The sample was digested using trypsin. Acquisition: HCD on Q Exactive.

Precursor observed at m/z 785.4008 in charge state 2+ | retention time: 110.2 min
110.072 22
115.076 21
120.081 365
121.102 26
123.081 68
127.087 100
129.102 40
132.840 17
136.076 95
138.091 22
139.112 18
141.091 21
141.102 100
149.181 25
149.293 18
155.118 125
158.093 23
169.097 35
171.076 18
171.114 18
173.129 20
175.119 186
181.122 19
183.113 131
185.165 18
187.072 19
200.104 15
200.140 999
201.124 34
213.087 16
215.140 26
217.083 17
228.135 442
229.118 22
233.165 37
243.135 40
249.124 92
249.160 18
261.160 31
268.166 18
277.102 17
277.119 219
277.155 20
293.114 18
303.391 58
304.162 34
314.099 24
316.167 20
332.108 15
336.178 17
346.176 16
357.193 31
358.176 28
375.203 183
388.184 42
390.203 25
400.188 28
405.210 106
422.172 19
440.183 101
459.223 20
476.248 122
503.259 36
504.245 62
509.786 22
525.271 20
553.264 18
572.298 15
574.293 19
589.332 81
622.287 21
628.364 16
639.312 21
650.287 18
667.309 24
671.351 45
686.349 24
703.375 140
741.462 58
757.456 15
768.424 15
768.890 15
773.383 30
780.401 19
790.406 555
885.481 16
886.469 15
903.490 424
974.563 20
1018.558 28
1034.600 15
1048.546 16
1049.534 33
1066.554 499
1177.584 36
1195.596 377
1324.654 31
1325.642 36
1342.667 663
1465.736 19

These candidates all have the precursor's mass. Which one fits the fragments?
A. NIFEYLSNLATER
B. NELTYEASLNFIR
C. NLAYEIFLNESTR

A (NIFEYLSNLATER).

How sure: 99%
Ions assigned:
- y1 +R, 175.12
- y2 +E, 304.16
- y3 +T, 405.21
- y4 +A, 476.25
- y5 +L, 589.33
- y6 +N, 703.38
- y7 +S, 790.41
- y8 +L, 903.49
- y9 +Y, 1066.55
- y10 +E, 1195.60
- y11 +F, 1342.67
- b2 +NI, 228.14
- b3 +F, 375.20
- b4 +E, 504.25
- b5 +Y, 667.31
- b6 +L, 780.40
- y1-NH3, 158.09
- y3-NH3, 388.18
- y4-NH3, 459.22
- y6-NH3, 686.35
- y7-NH3, 773.38
- y8-H2O, 885.48
- y8-NH3, 886.47
- y9-H2O, 1048.55
- y9-NH3, 1049.53
- y9-NH3++, 525.27
- y10-H2O, 1177.58
- y11-H2O, 1324.65
- y11-NH3, 1325.64
- b3-H2O, 357.19
- b3-NH3, 358.18
- b5-NH3, 650.29
- a2, 200.14
- a5, 639.31
- internal-LS-CO, 173.13
- internal-LS-H2O, 183.11
- internal-LS, 201.12
- internal-IF-CO, 233.17
- internal-FE-CO, 249.12
- internal-YL-CO, 249.16
- internal-IF, 261.16
- internal-FE, 277.12
- internal-YL, 277.16
- internal-EY, 293.11
- internal-IFE, 390.20
- internal-FEY-H2O, 422.17
- internal-FEY, 440.18
- internal-IFEY, 553.26
- Imm-F, 120.08
- Imm-Y, 136.08